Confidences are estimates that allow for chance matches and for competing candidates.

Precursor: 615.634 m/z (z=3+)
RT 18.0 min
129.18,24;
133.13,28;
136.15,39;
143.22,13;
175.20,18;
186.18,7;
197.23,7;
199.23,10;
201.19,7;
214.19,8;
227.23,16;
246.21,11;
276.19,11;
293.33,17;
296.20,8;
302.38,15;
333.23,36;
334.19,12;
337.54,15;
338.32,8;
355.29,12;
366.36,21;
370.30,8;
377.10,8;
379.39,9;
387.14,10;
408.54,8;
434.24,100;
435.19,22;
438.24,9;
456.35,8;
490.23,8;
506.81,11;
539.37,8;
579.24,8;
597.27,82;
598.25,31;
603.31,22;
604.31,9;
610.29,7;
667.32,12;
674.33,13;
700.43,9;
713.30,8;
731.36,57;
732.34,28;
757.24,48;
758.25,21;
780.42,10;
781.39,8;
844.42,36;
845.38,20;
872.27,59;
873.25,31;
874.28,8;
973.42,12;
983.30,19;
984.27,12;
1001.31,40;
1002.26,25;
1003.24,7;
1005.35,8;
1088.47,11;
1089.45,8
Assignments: 175.20 (y1 +R); 246.21 (y2 +A); 333.23 (y3 +S); 434.24 (y4 +T); 597.27 (y5 +Y); 757.24 (y6 +C[Carbamidomethyl]); 379.39 (y6++); 872.27 (y7 +D); 1001.31 (y8 +E); 355.29 (b3 +KLL); 456.35 (b4 +T); 603.31 (b5 +M[Oxidation]); 302.38 (b5++); 674.33 (b6 +A); 731.36 (b7 +G); 366.36 (b7++); 844.42 (b8 +I); 973.42 (b9 +E); 1088.47 (b10 +D); 579.24 (y5-H2O); 983.30 (y8-H2O); 438.24 (b4-H2O); 713.30 (b7-H2O); 214.19 (a2); 136.15 (imm(Y)); 435.19 (y4 iso1); 598.25 (y5 iso1); 604.31 (b5 iso1); 732.34 (b7 iso1); 758.25 (y6 iso1); 845.38 (b8 iso1); 873.25 (y7 iso1); 984.27 (y8-H2O iso1); 1002.26 (y8 iso1); 1089.45 (b10 iso1)
Best match: KLLTM[Oxidation]AGIEDC[Carbamidomethyl]YTSAR - 99%
PTMs: oxidation on M5 and carbamidomethylation on C11; Molecular formula: C77H129N21O27S2; Share of listed intensity explained: 74%; Cleavages seen: 13 of 15; From protein: Small ribosomal subunit protein uS5 (RpS2, P31009); Residues: 195-210; Organism: Drosophila melanogaster; Order not fixed by the main ion series: K1-L3

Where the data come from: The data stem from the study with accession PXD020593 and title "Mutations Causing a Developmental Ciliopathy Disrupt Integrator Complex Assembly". Organisms in this study: Drosophila melanogaster and Homo sapiens. Experimental condition: strain: S2. Protein digestion was performed with trypsin. Instrument: Orbitrap Fusion. The fragment scans are low resolution (about ±0.5 m/z).